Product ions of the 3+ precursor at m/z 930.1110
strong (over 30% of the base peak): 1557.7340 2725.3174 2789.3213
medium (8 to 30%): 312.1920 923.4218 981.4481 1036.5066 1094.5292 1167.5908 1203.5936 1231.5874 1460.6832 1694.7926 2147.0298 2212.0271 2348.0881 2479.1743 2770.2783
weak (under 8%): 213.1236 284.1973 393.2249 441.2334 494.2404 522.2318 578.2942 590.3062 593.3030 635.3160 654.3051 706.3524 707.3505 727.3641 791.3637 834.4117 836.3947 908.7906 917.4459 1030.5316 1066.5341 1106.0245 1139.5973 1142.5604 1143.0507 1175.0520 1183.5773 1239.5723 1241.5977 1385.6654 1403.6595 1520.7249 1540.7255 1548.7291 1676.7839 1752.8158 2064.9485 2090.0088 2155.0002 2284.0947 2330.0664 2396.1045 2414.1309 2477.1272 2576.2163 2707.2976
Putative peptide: (+27.99)-IAVEHGAQM(+15.99)IHPGYGFLSENAEFAR, 90%
Theoretical neutral mass: 2787.3075 Da | Mass error: +1.3 ppm | Intensity explained: 67% | Bonds covered: 20 of 24 | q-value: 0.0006 | Protein match: Pyruvate carboxylase (SMACR_05967, A0A8S8ZUM7) | Position in protein: 92-116 | Protein's organism: Sordaria macrospora | Precursor neutral mass: 2787.311 Da
Peaks accounted for:
393.2249 y(3)
593.3030 y(5)
707.3505 y(6)
836.3947 y(7)
923.4218 y(8)
1036.5066 y(9)
1183.5773 y(10)
1403.6595 y(12)
1460.6832 y(13)
1557.7340 y(14)
1694.7926 y(15)
1106.0245 y(20)^2+
2348.0881 y(21)
2477.1272 y(22)
2576.2163 y(23)
213.1236 b(2)
312.1920 b(3)
441.2334 b(4)
578.2942 b(5)
635.3160 b(6)
706.3524 b(7)
834.4117 b(8)
981.4481 b(9)
1094.5292 b(10)
1231.5874 b(11)
1385.6654 b(13)
1548.7291 b(14)
1752.8158 b(16)
2396.1045 b(22)
1676.7839 y(15)-18
2090.0088 y(19)-64
2147.0298 y(20)-64
2284.0947 y(21)-64
2330.0664 y(21)-18
917.4459 b(9)-64
1030.5316 b(10)-64
1167.5908 b(11)-64
2064.9485 b(19)-17
2479.1743 b(23)-64
284.1973 a(3)
1066.5341 a(10)
1203.5936 a(11)
1520.7249 a(14)
522.2318 int PGYGF

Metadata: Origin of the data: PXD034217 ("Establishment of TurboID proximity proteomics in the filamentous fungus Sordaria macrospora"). The sample was obtained from Sordaria macrospora. Digestion protease: trypsin. These spectra were measured on Q Exactive HF. Peaks come from MaxQuant's processed lists, in which most multiply charged fragments are given as 1+.